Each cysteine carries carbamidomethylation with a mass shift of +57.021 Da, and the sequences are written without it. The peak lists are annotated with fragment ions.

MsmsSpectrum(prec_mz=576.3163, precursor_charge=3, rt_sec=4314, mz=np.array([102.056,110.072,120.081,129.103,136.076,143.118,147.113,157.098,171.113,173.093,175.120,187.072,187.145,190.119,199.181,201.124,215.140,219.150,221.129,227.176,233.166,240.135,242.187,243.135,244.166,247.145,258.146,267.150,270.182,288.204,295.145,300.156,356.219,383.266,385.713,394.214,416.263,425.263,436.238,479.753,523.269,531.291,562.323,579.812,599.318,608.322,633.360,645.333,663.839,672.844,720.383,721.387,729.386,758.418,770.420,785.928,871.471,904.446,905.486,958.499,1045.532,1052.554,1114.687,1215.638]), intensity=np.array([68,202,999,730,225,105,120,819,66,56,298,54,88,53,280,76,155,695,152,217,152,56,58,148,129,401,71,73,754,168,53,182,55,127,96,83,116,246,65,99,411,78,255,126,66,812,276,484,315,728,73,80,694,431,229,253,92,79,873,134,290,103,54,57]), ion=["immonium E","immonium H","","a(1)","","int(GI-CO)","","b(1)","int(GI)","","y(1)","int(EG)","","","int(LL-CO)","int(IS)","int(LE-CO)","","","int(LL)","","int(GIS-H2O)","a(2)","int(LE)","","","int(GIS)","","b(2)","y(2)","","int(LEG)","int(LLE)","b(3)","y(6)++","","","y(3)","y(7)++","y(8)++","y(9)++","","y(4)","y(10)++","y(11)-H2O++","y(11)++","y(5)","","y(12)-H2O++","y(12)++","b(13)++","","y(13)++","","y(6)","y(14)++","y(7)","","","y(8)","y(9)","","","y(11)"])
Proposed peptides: {"[Carbamyl]-LLLEGISSTHAHHLR": "99%"}
Modified residues: carbamylation on the N-terminus | Molecular formula: C75H123N25O22 | Calculated monoisotopic mass: 1725.9275 Da | Mass error: -0.2 ppm | Intensity explained: 64% | Protein match: Endophilin-B1 (SH3GLB1, Q9Y371) | Position in protein: 211-225 | Species: Homo sapiens | Measured neutral mass: 1725.927 Da

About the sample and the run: The biological source of the sample is Homo sapiens. The sample: material: bladder tissue; method: LC-MS/MS, Q Exactive HF. The peptides come from proteins digested with trypsin. Precursor fragmentation: HCD.